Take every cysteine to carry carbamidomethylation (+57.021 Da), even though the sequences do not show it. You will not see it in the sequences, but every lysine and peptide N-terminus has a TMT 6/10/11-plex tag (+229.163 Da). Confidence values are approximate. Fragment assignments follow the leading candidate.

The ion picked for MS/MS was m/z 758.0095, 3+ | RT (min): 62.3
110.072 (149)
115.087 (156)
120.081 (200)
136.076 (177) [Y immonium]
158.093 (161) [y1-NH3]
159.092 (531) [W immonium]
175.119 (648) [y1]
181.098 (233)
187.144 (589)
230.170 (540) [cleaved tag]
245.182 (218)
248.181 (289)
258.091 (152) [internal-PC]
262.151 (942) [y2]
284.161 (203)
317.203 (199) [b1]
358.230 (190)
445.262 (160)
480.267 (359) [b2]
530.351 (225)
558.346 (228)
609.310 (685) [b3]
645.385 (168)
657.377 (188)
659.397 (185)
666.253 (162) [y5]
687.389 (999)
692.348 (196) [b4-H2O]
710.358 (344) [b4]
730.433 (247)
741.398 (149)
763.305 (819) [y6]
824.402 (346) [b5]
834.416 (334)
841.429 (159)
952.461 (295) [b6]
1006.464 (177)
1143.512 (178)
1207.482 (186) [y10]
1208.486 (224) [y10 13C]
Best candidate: SYETNQLGSNWPCEDSR (confident)
Modifications: only the fixed ones; Formula: C92[13C]4H143N26[15N]O35S; Error: +0.1 ppm; Matched intensity: 55%; Backbone bonds with an ion: 11 of 16; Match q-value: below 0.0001

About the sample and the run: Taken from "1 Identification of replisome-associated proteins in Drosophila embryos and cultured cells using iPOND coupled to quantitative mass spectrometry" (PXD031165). Organism(s): Drosophila melanogaster. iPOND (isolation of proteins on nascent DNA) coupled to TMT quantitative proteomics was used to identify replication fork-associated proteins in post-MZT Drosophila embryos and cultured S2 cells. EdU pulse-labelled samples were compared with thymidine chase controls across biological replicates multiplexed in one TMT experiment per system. Sample details: extract: iPOND streptavidin pull-down of EdU-labelled nascent chromatin; multiplexed conditions: EdU pulse and thymidine chase replicates. Proteolytic enzyme: trypsin. Precursors were fragmented using HCD.